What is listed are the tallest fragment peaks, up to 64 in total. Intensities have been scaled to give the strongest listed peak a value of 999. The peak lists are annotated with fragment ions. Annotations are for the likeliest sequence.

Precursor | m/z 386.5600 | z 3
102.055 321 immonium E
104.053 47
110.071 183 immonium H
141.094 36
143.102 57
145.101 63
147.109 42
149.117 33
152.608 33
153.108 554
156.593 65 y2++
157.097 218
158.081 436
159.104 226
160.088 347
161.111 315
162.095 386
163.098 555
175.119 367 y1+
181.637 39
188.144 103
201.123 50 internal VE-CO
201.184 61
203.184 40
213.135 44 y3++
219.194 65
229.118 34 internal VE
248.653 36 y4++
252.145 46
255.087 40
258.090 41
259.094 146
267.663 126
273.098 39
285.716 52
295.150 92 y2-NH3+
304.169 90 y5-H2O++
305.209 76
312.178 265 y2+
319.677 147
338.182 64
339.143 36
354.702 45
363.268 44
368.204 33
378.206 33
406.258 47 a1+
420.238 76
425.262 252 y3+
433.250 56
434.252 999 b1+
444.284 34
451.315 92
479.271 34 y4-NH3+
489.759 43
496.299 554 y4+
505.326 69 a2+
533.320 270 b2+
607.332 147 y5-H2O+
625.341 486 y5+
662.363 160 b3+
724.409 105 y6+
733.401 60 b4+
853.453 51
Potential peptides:
* [iTRAQ8plex]-EVEALHR (99%)
Modified residues: an iTRAQ 8-plex tag on the N-terminus
Elemental formula: C43[13C]7H84N15[15N]O15
Error: +6.4 ppm
Bonds covered: 6 of 6
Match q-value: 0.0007
Taxon: Phaeodactylum tricornutum
Neutral mass: 1156.658 Da
Order not fixed by the main ion series: none

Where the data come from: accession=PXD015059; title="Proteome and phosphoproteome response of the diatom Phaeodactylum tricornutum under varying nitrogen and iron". The specimen is from Phaeodactylum tricornutum. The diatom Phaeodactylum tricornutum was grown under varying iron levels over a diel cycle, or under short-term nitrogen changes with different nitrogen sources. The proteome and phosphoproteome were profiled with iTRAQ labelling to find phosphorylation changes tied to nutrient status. Sample conditions: material: cells. enzyme=trypsin. Source instrument: LTQ Orbitrap Velos.